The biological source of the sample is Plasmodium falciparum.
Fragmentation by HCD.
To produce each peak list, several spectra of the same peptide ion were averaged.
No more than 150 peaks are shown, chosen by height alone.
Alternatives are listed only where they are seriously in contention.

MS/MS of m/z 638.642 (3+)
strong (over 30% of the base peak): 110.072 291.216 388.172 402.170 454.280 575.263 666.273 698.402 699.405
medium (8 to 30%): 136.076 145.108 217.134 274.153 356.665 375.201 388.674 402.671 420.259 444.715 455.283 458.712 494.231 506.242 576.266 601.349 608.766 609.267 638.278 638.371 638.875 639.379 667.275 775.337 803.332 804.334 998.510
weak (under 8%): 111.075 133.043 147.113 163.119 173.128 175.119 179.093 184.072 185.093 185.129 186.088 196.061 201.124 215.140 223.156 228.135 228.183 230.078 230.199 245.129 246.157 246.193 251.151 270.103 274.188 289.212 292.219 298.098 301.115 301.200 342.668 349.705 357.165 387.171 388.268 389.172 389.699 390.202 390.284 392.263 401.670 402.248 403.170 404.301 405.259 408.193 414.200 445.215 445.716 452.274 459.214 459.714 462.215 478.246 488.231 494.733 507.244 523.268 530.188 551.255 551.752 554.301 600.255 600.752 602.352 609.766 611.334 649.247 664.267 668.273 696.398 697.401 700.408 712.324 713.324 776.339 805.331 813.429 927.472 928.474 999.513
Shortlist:
1. [iTRAQ4plex]-ETMC[Carbamidomethyl]HIANDPFYK[iTRAQ4plex] [0.99]
Monoisotopic mass: 1912.9055 Da
Matched intensity: 72%
Cleavages seen: 12 of 12
Stretches of unproven order: none
Peak assignments:
110.072 H immonium
111.075 H immonium iso1
133.043 C(cam) immonium
136.076 Y immonium
145.108 intact tag
185.129 int. IA
186.088 int. AN
217.134 int. PF-CO
223.156 int. HI-CO
230.078 int. ND
245.129 int. PF
246.157 a1
251.151 int. HI
270.103 int. C[Carbamidomethyl]H-CO
274.153 b1
274.188 y1-NH3
291.216 y1
292.219 y1 iso1
298.098 int. C[Carbamidomethyl]H
301.115 int. AND
349.705 y4²⁺
375.201 b2
402.170 b5²⁺
402.671 b5²⁺ iso1
403.170 b5²⁺ iso2
408.193 int. PFY
414.200 int. IAND
454.280 y2
455.283 y2 iso1
458.712 b6²⁺
459.214 b6²⁺ iso1
459.714 b6²⁺ iso2
478.246 a3
488.231 b3-H2O
494.231 b7²⁺
494.733 b7²⁺ iso1
506.242 b3
507.244 b3 iso1
530.188 int. TMC[Carbamidomethyl]H
551.255 b8²⁺
551.752 b8²⁺ iso1
600.255 b9-NH3²⁺
600.752 b9-NH3²⁺ iso1
601.349 y3
602.352 y3 iso1
608.766 b9²⁺
609.267 b9²⁺ iso1
609.766 b9²⁺ iso2
638.278 a4
666.273 b4
667.275 b4 iso1
668.273 b4 iso2
698.402 y4
699.405 y4 iso1
700.408 y4 iso2
775.337 a5
776.339 a5 iso1
803.332 b5
804.334 b5 iso1
805.331 b5 iso2
813.429 y5
927.472 y6
928.474 y6 iso1
998.510 y7
999.513 y7 iso1